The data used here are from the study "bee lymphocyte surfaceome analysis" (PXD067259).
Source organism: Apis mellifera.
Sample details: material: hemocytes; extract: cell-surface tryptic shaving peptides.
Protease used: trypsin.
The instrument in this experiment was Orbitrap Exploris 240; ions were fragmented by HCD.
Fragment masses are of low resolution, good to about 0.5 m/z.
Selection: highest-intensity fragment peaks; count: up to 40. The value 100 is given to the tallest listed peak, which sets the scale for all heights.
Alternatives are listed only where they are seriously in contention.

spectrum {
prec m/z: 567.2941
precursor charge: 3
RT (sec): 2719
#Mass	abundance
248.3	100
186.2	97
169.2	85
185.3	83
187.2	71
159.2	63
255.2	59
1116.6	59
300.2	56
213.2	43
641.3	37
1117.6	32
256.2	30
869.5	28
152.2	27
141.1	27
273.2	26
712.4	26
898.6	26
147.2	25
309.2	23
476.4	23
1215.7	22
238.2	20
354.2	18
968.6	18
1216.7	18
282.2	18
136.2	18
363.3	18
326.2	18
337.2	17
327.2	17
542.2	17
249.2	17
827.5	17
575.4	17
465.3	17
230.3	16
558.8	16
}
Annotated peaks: 147.2 (y1) | 169.2 (b2-NH3) | 186.2 (b2) | 230.3 (y2-H2O) | 248.3 (y2) | 255.2 (b3-H2O) | 273.2 (b3) | 300.2 (y8+++) | 354.2 (b4-H2O) | 363.3 (y3) | 476.4 (y4) | 558.8 (y10++) | 575.4 (y5) | 712.4 (y6) | 827.5 (y7) | 898.6 (y8) | 1116.6 (y10) | 1117.6 (y10 isotope) | 1215.7 (y11) | 1216.7 (y11 isotope)
Peptide call: GQSVIVSMADHVLDTK
Estimated confidence: 99%
Alternatives: none found
Mods: none
Calculated mass: 1698.8611 Da
Explained intensity: 55%
Protein: Nucleoprotein TPR isoform X1 (LOC413792, A0A7M7MP33)
Position in protein: 353-368
Protein's organism: Apis mellifera
Observed mass: 1698.860 Da
Residues whose order the peaks leave open: G1-Q2, V4-I5, S7-M8